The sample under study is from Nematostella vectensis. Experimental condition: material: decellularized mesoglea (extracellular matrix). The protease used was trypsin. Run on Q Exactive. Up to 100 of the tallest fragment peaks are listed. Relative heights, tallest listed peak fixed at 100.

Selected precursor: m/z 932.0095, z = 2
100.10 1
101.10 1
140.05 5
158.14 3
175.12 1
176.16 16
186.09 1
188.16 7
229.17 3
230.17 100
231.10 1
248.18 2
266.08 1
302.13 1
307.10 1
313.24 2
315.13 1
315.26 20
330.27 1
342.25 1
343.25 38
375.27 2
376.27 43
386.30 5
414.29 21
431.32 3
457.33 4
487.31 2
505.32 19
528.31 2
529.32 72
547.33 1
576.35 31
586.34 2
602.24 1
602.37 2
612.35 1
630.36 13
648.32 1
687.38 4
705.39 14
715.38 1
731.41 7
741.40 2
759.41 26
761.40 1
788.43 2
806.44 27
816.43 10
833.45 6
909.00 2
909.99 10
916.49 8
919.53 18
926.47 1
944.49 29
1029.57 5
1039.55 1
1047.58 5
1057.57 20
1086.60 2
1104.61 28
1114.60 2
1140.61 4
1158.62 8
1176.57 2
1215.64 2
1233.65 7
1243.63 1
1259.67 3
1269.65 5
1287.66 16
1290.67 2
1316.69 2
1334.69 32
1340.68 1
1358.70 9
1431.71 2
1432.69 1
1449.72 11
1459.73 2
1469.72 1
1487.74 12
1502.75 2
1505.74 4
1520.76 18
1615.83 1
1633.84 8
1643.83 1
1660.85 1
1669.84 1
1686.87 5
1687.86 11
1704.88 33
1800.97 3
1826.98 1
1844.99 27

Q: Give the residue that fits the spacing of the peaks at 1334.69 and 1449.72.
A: Observed difference: 115.03. Matching residue: aspartate (D). Residue mass: 115.03.

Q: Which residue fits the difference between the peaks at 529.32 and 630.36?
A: It works out to 101.04, which fits threonine (T) (residue mass 101.05).

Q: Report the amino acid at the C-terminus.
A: Lysine, written K.

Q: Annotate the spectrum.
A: [(376.27, "y1 +K[+229.1629]"), (505.32, "y2 +E"), (576.35, "y3 +A"), (705.39, "y4 +E"), (806.44, "y5 +T"), (919.53, "y6 +L"), (1047.58, "y7 +Q"), (1104.61, "y8 +G"), (1233.65, "y9 +Q[+0.9840]"), (1334.69, "y10 +T"), (1449.72, "y11 +D"), (1520.76, "y12 +A"), (343.25, "b1 +[+229.1629]-L"), (414.29, "b2 +A"), (529.32, "b3 +D"), (630.36, "b4 +T"), (759.41, "b5 +Q[+0.9840]"), (816.43, "b6 +G"), (944.49, "b7 +Q"), (1057.57, "b8 +L"), (1158.62, "b9 +T"), (1287.66, "b10 +E"), (1358.70, "b11 +A"), (1487.74, "b12 +E"), (487.31, "y2-18"), (687.38, "y4-18"), (788.43, "y5-18"), (1029.57, "y7-18"), (1086.60, "y8-18"), (1215.64, "y9-18"), (1316.69, "y10-18"), (1431.71, "y11-18"), (1432.69, "y11-17"), (1502.75, "y12-18"), (612.35, "b4-18"), (741.40, "b5-18"), (926.47, "b7-18"), (1039.55, "b8-18"), (1140.61, "b9-18"), (1269.65, "b10-18"), (1340.68, "b11-18"), (1469.72, "b12-18"), (315.26, "a1"), (386.30, "a2"), (602.37, "a4"), (731.41, "a5"), (916.49, "a7"), (1259.67, "a10"), (186.09, "GQ internal"), (231.10, "TQ[+0.9840] internal"), (302.13, "TEA internal"), (315.13, "Q[+0.9840]GQ internal"), (230.17, "tag ion")]

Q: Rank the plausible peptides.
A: [+229.1629]-LADTQ[+0.9840]GQLTEAEK[+229.1629] [0.99]

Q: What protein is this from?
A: Tropomyosin (NEMVEDRAFT_v1g237239, Q6S5G5), residues 64 to 76.

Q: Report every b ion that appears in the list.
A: b1, b2, b3, b4, b5, b6, b7, b8, b9, b10, b11 and b12.